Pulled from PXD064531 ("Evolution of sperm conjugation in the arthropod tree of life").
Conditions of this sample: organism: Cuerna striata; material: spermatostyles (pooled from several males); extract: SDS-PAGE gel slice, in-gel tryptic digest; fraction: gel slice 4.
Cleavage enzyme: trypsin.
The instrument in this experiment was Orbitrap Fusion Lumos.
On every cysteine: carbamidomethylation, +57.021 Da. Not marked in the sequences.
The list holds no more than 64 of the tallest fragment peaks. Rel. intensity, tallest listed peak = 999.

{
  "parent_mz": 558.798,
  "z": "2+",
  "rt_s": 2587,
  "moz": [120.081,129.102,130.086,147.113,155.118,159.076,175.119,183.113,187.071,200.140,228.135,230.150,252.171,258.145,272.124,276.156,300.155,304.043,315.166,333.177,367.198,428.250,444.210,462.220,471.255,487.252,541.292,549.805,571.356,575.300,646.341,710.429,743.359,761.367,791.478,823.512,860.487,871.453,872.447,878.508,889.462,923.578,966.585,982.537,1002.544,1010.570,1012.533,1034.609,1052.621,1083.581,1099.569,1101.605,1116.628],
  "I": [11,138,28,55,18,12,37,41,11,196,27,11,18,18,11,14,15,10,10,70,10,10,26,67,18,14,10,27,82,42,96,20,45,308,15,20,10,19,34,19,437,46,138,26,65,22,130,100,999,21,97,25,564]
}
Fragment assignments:
| m/z | ion |
|---|---|
| 147.113 | y1 |
| 276.156 | y2 |
| 333.177 | y3 |
| 462.220 | y4 |
| 575.300 | y5 |
| 646.341 | y6 |
| 761.367 | y7 |
| 889.462 | y8 |
| 1002.544 | y9 |
| 228.135 | b2 |
| 471.255 | b4 |
| 129.102 | y1-H2O |
| 130.086 | y1-NH3 |
| 258.145 | y2-H2O |
| 315.166 | y3-H2O |
| 444.210 | y4-H2O |
| 743.359 | y7-H2O |
| 871.453 | y8-H2O |
| 200.140 | a2 |
| 300.155 | DAI internal |
| 428.250 | LKDA internal |
Candidate sequences:
1. NLKDAIEGEK | very high
Modifications: none
Molecular formula: C47H81N13O18
Neutral mass: 1115.581 Da
Order not shown by the fragments: none